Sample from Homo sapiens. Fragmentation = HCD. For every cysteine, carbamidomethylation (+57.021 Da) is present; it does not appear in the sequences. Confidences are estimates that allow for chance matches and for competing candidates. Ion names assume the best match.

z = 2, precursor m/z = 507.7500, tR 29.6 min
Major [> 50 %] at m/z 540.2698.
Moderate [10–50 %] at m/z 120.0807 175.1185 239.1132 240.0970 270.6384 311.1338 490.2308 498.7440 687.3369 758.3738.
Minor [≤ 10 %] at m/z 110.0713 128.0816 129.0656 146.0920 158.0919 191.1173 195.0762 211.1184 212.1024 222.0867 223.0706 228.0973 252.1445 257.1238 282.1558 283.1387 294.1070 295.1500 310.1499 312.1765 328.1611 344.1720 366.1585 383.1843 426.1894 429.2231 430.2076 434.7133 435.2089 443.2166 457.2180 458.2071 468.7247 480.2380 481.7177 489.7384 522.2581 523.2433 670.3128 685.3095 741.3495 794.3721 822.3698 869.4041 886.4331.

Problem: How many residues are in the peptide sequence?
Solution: 8 residues in total.

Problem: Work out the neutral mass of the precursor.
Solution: 1013.485 Da, i.e. (m/z − 1.00728) × 2.

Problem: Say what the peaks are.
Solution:
540.2698,y4
758.3738,y6
498.7440,parent-H2O^2
311.1338,b3-NH3
240.0970,b2-NH3
687.3369,y5
175.1185,y1
239.1132,b2-H2O
120.0807,imm(F)
270.6384,y4^2
310.1499,b3-H2O
443.2166,y3
523.2433,y4-NH3
312.1765,y2
457.2180,b4-H2O
295.1500,y2-NH3
257.1238,b2
344.1720,y5^2
110.0713,imm(H)
328.1611,b3
458.2071,b4-NH3
886.4331,y7
685.3095,b6-H2O
741.3495,y6-NH3
869.4041,y7-NH3
822.3698,b7-H2O
366.1585,int. PMH
522.2581,y4-H2O
670.3128,y5-NH3
435.2089,y7-NH3^2
426.1894,y3-NH3
158.0919,y1-NH3

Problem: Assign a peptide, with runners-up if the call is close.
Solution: QQAFPMHR, 0.99

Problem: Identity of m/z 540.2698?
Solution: The ion y4 accounts for m/z 540.2698: the last 4 residues (PMHR), charge 1+.